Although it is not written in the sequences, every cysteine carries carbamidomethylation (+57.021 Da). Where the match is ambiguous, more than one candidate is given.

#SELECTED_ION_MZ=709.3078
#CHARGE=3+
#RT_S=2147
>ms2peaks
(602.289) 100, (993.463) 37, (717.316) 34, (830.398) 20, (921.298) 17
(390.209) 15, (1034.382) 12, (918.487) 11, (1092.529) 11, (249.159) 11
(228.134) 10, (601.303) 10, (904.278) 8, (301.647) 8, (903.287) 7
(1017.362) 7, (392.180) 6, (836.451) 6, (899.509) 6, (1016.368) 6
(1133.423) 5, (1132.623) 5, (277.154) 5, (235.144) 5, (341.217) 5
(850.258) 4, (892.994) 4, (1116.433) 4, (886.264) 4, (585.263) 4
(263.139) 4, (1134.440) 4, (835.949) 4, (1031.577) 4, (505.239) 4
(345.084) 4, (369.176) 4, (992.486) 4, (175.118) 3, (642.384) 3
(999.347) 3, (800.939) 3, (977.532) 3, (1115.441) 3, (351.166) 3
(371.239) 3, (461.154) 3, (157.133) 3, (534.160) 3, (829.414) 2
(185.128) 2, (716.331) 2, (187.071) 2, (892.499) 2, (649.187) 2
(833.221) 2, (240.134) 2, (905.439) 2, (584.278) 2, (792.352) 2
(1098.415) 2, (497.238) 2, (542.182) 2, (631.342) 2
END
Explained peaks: y(1) at 175.12, y(3) at 390.21, y(4) at 505.24, y(5) at 602.29, y(5)^2 at 301.65, y(6) at 717.32, y(7) at 830.40, y(8) at 993.46, y(8)^2 at 497.24, y(9) at 1092.53, b(5) at 534.16, b(6) at 649.19, b(9) at 850.26, b(10) at 921.30, b(11) at 1034.38, y(5)-H2O at 584.28, y(5)-NH3 at 585.26, b(3)-H2O at 345.08, b(10)-H2O at 903.29, b(10)-NH3 at 904.28, b(11)-H2O at 1016.37, b(11)-NH3 at 1017.36, b(12)-H2O at 1115.44, b(12)-NH3 at 1116.43, int. AL-CO at 157.13, int. AL at 185.13, int. VY-CO at 235.14, int. YL-CO at 249.16, int. VY at 263.14, int. YL at 277.15, int. GALV at 341.22, int. YLD at 392.18
Hits:
- DSCNGDSGGALVYLDPDTNR, 99%
Modifications: only the fixed ones; Elemental formula: C85H132N26O36S; Monoisotopic mass: 2124.9018 Da; Mass error: -0.1 ppm; Matched intensity: 74%; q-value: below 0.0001; Measured neutral mass: 2124.902 Da; Order taken from the database: D1-G5, S7-G9, T18-N19

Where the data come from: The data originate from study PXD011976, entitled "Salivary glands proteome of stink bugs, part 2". The biological source of the sample is Nezara viridula. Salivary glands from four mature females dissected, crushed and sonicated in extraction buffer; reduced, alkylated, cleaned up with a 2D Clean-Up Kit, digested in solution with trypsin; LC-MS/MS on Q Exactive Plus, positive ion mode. Recorded for this sample: material: salivary glands; sex and stage: mature female; extract: soluble protein extract, trypsin digest. The peptides result from digestion with trypsin. MS/MS acquired on Q Exactive Plus.